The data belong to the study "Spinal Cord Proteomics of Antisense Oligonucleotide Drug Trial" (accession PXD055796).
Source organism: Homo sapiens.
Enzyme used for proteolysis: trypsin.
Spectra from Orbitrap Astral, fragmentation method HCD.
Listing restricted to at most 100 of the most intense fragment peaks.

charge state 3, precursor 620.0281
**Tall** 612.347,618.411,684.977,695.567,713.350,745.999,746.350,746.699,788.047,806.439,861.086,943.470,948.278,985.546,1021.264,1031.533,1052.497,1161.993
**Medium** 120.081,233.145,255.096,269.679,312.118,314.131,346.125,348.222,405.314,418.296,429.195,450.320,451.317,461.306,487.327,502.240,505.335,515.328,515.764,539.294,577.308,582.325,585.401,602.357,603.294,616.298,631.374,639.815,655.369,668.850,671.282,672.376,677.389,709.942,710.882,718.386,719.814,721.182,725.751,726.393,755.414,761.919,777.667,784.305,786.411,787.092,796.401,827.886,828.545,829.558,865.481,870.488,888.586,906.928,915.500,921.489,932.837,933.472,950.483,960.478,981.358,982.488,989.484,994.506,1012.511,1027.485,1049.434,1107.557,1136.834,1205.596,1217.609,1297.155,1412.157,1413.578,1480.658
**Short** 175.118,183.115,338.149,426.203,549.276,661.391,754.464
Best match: [TMTpro]-ISLPLPN[Ammonia-loss]FSSLNLR
Match probability: 35%
Labelled peaks: imm F at 120.08; y1 at 175.12; b1 at 418.30; y4 at 515.33; y9++ at 515.76; y5 at 602.36; b3 at 618.41; b5 at 828.55; y8 at 933.47; y9-H2O at 1012.51